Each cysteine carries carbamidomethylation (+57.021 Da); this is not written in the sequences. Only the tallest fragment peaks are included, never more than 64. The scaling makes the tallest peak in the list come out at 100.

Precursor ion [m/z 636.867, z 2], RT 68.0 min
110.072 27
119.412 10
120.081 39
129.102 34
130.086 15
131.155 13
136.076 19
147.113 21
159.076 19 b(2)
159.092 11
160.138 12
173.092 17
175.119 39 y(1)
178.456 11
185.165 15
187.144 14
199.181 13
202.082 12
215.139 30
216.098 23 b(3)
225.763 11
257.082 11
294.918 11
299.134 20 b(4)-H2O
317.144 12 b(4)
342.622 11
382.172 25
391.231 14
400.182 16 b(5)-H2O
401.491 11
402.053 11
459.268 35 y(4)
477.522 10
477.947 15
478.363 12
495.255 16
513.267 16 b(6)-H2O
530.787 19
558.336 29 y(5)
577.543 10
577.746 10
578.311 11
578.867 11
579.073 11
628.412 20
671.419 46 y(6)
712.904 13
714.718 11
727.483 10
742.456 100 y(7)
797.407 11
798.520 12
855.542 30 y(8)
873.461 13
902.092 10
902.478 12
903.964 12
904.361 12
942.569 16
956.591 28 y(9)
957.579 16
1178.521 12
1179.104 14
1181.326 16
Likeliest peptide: TGGTTIALVGQVR
Conf.: very strong
Matched intensity: 35%; Bonds covered: 9 of 12; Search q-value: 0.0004; Protein's organism: Phaffia rhodozyma; Measured neutral mass: 1271.719 Da

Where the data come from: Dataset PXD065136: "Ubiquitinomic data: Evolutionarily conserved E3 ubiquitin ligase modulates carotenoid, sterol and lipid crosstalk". Sample: Phaffia rhodozyma. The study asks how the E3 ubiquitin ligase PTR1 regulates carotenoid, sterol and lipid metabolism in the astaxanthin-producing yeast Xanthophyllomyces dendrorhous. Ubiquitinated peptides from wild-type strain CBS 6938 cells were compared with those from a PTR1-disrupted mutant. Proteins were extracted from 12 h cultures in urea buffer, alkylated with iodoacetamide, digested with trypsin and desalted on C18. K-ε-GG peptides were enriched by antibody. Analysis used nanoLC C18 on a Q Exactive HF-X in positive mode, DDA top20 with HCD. Sample details: strain: CBS 6938; genotype: wild type; material: cells; time: 12 h culture; extract: K-ε-GG ubiquitin remnant peptide enrichment. Protein cleavage by trypsin. Tandem mass spectra were obtained on Q Exactive HF-X by means of HCD fragmentation.